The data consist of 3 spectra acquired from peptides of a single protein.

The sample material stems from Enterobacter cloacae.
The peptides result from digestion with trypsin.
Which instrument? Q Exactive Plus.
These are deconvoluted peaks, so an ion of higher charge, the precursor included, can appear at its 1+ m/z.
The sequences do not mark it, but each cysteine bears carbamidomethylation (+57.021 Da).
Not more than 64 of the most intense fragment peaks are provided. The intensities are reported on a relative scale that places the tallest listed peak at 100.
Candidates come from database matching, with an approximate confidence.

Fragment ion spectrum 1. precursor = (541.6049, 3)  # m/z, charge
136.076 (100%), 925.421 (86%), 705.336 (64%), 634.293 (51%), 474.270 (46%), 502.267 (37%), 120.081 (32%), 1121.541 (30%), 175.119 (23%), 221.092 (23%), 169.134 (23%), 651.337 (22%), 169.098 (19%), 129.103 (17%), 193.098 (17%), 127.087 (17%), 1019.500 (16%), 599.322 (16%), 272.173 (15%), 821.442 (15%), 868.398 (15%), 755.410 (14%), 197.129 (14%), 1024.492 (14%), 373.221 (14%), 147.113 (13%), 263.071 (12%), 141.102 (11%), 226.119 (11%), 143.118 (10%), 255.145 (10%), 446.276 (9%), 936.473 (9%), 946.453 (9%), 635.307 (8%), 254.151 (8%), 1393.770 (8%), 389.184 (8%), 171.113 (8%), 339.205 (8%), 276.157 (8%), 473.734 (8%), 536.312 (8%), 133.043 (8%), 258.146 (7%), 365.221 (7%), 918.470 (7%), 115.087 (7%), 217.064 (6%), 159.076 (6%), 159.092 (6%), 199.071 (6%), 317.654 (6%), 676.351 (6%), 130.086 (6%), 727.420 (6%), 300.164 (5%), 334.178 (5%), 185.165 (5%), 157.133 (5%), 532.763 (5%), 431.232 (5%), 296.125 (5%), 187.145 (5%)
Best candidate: YGLPAPVGYACTTPR (high)
Assigned peaks:
Imm-Y	136.08
y8+	925.42
y6+	705.34
y5+	634.29
y4+	474.27
b5+	502.27
y10+	1121.54
y1+	175.12
b2+	221.09
PV-CO internal	169.13
PA internal	169.10
a2+	193.10
b6+	599.32
y2+	272.17
y7+	868.40
b8+	755.41
PV internal	197.13
y9+	1024.49
y3+	373.22
PA-CO internal	141.10
GL-CO internal	143.12
y2-NH3+	255.15
PVG internal	254.15
GL internal	171.11
GLPA internal	339.21
Imm-C(cam)	133.04
PAPV internal	365.22
b9+	918.47
y5++	317.65
a8+	727.42
b3+	334.18
b4+	431.23

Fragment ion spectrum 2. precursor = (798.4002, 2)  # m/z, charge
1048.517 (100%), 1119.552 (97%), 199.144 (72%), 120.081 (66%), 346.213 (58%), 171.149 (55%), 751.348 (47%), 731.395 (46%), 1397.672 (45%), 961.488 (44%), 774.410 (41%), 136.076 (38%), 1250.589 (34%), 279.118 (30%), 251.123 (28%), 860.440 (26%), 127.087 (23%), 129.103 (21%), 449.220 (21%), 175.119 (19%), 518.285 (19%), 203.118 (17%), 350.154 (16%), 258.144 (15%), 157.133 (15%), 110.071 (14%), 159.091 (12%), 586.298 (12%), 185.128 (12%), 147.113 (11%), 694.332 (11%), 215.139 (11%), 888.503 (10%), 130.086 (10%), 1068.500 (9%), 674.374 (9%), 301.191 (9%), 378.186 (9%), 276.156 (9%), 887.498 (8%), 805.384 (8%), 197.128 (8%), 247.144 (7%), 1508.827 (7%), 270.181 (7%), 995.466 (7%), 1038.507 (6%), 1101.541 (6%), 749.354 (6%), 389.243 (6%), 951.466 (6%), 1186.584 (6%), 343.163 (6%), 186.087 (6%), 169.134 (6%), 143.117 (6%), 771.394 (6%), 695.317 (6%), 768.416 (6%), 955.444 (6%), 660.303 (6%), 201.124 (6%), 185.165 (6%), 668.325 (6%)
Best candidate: VVFMASTEGGVEIEK (high)
Assigned peaks:
y10+	1048.52
y11+	1119.55
b2+	199.14
Imm-F	120.08
b3+	346.21
a2+	171.15
y7+	731.40
y13+	1397.67
y9+	961.49
y12+	1250.59
FM internal	279.12
FM-CO internal	251.12
y8+	860.44
y1-H2O+	129.10
VFMA internal	449.22
y4+	518.29
FMA internal	350.15
y2-H2O+	258.14
y1+	147.11
y1-NH3+	130.09
y6+	674.37
VFM internal	378.19
y2+	276.16
VF internal	247.14
y11-H2O+	1101.54
y3+	389.24
EGGV internal	343.16

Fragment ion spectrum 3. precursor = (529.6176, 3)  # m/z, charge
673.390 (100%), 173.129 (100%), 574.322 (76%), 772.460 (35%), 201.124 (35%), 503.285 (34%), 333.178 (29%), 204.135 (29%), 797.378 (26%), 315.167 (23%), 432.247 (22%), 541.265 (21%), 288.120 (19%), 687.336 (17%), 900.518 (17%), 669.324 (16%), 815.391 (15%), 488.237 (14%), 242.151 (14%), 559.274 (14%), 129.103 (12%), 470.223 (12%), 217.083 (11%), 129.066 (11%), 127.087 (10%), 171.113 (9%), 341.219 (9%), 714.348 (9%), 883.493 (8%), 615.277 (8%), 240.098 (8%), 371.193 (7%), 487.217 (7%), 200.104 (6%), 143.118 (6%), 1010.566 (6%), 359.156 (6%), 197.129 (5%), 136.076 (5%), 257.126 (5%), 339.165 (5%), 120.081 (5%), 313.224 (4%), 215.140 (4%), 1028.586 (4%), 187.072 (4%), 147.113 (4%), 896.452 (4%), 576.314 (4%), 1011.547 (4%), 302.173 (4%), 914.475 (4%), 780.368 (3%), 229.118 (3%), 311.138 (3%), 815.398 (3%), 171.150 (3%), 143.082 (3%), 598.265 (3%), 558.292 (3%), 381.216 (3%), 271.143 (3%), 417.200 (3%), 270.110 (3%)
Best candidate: SLTDAAQQVVAAVEGK (high)
Assigned peaks:
y7+	673.39
a2+	173.13
y6+	574.32
y8+	772.46
b2+	201.12
y5+	503.29
y3+	333.18
y2+	204.14
b8-H2O+	797.38
y3-H2O+	315.17
y4+	432.25
b6-H2O+	541.27
TDA internal	288.12
b7+	687.34
y9+	900.52
b7-H2O+	669.32
b8+	815.39
b5+	488.24
VAA internal	242.15
b6+	559.27
y1-H2O+	129.10
b5-H2O+	470.22
TD internal	217.08
VA internal	171.11
VVAA internal	341.22
y9-NH3+	883.49
AAVE internal	371.19
AQ internal	200.10
VA-CO internal	143.12
y10-H2O+	1010.57
TDAA internal	359.16
LT-H2O internal	197.13
QQ internal	257.13
LT internal	215.14
y10+	1028.59
DA internal	187.07
y1+	147.11
b9-H2O+	896.45
y10-NH3+	1011.55
b3+	302.17
VE internal	229.12
AA internal	143.08
AAQ internal	271.14
b4+	417.20
TDA-H2O internal	270.11

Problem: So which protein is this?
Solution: Succinate--CoA ligase [ADP-forming] subunit beta (sucC, A0A144D5Q5).

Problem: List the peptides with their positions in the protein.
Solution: YGLPAPVGYACTTPR (15-29), VVFMASTEGGVEIEK (121-135), SLTDAAQQVVAAVEGK (373-388).

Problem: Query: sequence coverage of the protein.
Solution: That is 46 of 388 residues, so 12%.